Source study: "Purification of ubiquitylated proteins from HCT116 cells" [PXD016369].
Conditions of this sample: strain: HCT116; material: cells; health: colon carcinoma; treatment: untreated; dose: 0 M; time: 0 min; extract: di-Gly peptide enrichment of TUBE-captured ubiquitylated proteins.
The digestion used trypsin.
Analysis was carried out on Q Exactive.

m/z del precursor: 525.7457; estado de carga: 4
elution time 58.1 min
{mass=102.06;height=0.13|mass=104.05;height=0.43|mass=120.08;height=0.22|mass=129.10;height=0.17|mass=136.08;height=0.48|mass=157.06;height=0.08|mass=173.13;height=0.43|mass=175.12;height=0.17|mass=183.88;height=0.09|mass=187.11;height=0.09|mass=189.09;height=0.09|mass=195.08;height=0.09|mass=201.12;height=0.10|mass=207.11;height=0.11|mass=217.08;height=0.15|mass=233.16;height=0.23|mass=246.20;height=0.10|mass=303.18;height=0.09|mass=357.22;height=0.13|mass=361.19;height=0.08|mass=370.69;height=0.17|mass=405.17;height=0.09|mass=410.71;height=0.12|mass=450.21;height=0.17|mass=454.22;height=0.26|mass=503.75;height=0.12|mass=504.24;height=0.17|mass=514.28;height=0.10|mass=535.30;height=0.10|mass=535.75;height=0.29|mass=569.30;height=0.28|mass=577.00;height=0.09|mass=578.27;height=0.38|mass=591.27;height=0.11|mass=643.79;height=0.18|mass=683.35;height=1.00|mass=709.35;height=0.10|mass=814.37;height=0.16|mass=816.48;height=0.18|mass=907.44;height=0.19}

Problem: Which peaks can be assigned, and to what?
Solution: y1 +R at 175.12, y2 +Q at 303.18, y3 +M[Oxidation] at 450.21, y4 +Q at 578.27, y5++ +K[GG] at 410.71, y6 +S at 907.44, y6++ at 454.22, y7++ +Y at 535.75, y9++ +SE at 643.79, b2 +SI at 201.12, b3 +R at 357.22, b5 +PD at 569.30, b6 +N at 683.35, y4-CH4SO at 514.28, y8-H2O++ at 591.27, a2 at 173.13, int(SE-CO) at 189.09, int(SE) at 217.08, imm. E at 102.06, imm. M at 104.05, imm. Y at 136.08

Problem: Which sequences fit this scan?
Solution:
  SIRPDNMSEYSK[GG]QM[Oxidation]QR (confident, 99%)

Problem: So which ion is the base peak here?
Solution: What appears at m/z 683.35 is b6, namely the first 6 residues (SIRPDN), charge 1+.

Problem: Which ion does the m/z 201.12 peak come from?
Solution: The signal at m/z 201.12 is annotated b2: the first 2 residues (SI), charge 1+.

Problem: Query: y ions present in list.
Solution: y1, y2, y3, y4, y5, y6, y7 and y9.

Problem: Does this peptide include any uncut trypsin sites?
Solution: The peptide contains none.